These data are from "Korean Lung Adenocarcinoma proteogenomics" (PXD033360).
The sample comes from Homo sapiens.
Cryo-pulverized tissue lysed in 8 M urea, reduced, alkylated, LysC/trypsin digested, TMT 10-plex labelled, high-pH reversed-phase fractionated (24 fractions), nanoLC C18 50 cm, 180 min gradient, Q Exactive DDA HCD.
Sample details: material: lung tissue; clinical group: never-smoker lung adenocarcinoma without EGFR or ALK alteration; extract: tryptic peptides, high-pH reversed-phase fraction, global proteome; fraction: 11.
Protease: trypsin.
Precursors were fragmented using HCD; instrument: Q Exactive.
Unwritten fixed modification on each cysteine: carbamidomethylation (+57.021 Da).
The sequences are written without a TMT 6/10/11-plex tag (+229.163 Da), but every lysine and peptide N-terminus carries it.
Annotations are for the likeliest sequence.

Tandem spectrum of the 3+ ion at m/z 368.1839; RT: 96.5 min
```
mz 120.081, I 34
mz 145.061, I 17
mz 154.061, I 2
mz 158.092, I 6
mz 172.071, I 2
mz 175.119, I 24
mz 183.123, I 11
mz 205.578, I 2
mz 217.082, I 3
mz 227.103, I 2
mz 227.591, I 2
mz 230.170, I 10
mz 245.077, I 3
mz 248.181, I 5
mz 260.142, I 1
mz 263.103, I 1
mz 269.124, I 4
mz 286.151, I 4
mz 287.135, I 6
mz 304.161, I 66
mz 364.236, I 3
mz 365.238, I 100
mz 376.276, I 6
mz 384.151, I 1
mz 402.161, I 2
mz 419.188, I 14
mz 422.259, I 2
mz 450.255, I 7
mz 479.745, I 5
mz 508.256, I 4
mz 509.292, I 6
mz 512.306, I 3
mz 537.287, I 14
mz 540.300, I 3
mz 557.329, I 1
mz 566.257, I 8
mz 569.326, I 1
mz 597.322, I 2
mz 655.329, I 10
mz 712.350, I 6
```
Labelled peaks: 175.119 = y1 +R | 304.161 = y2 +E | 419.188 = y3 +D | 566.257 = y4 +F | 537.287 = b3 +SGY | 158.092 = y1-NH3 | 286.151 = y2-H2O | 287.135 = y2-NH3 | 402.161 = y3-NH3 | 509.292 = a3 | 217.082 = DE-CO internal | 245.077 = DE internal | 263.103 = FD internal | 120.081 = imm. F | 230.170 = intact tag
Assignment: SGYFDER, probability 98%
Molecular formula: C46[13C]4H72N11[15N]O16
Calculated monoisotopic mass: 1101.5294 Da
Matched intensity: 50%
Cleavages seen: 4 of 6
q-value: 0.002
Protein's organism: Homo sapiens
Observed mass: 1101.530 Da